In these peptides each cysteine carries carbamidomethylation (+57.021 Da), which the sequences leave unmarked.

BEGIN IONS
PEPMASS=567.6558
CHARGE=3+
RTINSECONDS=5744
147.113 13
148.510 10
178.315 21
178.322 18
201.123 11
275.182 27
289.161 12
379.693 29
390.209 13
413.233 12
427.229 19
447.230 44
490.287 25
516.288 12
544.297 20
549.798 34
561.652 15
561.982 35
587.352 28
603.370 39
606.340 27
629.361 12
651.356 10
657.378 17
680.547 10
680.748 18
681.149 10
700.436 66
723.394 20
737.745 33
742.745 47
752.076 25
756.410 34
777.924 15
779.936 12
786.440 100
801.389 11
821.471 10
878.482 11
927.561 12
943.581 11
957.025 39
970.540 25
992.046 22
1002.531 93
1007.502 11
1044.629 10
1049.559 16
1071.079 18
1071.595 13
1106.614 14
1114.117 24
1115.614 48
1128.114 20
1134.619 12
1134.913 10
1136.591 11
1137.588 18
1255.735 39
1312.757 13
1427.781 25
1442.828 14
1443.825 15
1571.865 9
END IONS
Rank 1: RTDGNITLNLLTLEK (99%)
Molecular formula: C73H129N21O25; Mass error: -0.8 ppm; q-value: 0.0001; Observed mass: 1699.946 Da; Residues whose order the peaks leave open: R1-T2, N5-I6, L8-N9, T12-L13
Peak assignments: 147.113 y1, 275.182 c2, 379.693 b7++, 390.209 c3, 427.229 b8-H2O++, 447.230 c4, 490.287 y4, 549.798 b10++, 561.652 p-H2O+++, 561.982 p-NH3+++, 587.352 z5, 603.370 y5, 606.340 b11++, 700.436 z6, 777.924 b14++, 786.440 c14++, 927.561 z8, 943.581 y8, 1002.531 c9, 1044.629 y9, 1115.614 c10, 1255.735 z11, 1312.757 z12, 1427.781 z13, 1442.828 c13, 1443.825 c13 M+1, 1571.865 c14

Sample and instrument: The sample was digested using trypsin. The experiment used EThcD for fragmentation.